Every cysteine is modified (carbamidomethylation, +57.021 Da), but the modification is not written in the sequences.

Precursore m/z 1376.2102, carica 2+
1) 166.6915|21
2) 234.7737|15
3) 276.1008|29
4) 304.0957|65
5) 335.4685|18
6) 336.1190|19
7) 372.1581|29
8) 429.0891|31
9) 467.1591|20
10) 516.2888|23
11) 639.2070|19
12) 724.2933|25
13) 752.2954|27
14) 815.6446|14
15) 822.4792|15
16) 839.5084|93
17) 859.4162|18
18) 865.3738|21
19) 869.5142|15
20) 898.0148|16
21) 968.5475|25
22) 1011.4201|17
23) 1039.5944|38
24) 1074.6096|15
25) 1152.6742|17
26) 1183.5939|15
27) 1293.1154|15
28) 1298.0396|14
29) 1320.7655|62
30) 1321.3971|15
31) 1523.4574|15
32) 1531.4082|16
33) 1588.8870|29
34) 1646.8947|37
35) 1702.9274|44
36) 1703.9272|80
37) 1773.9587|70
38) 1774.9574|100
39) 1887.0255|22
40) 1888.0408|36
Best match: [Carbamyl]-MEYDGILIAGGPGNPALAEPLIQNVR
Estimated confidence: very strong
Could also be: -
Modified residues: carbamylation on the N-terminus | Formula: C121H195N33O38S | Precursor mass error: -0.1 ppm | Explained intensity: 72% | Backbone bonds with an ion: 14 of 25 | Measured neutral mass: 2750.406 Da | Residues the ladder does not order: M1-E2, D4-G5, P12-N14, P15-A16, P20-I22, Q23-R26
What each peak is:
1) 166.6915|21 "none"
2) 234.7737|15 "none"
3) 276.1008|29 "a2"
4) 304.0957|65 "b2"
5) 335.4685|18 "none"
6) 336.1190|19 "YDG internal"
7) 372.1581|29 "none"
8) 429.0891|31 "none"
9) 467.1591|20 "b3"
10) 516.2888|23 "y4"
11) 639.2070|19 "b5"
12) 724.2933|25 "a6"
13) 752.2954|27 "b6"
14) 815.6446|14 "none"
15) 822.4792|15 "y7-NH3"
16) 839.5084|93 "y7"
17) 859.4162|18 "none"
18) 865.3738|21 "b7"
19) 869.5142|15 "none"
20) 898.0148|16 "none"
21) 968.5475|25 "y8"
22) 1011.4201|17 "none"
23) 1039.5944|38 "y9"
24) 1074.6096|15 "none"
25) 1152.6742|17 "y10"
26) 1183.5939|15 "none"
27) 1293.1154|15 "none"
28) 1298.0396|14 "none"
29) 1320.7655|62 "y12"
30) 1321.3971|15 "none"
31) 1523.4574|15 "none"
32) 1531.4082|16 "none"
33) 1588.8870|29 "y15"
34) 1646.8947|37 "none"
35) 1702.9274|44 "y17"
36) 1703.9272|80 "y17 M+1"
37) 1773.9587|70 "y18"
38) 1774.9574|100 "y18 M+1"
39) 1887.0255|22 "y19"
40) 1888.0408|36 "y19 M+1"

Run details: Biological source: Homo sapiens. The sample: clinical group: histologically normal; time: fetal; material: liver; extract: SDS-PAGE gel protein fractionation; method: gel fractionation, LTQ Orbitrap Velos; fraction: 04. Cleavage enzyme: trypsin. Fragmentation type: HCD.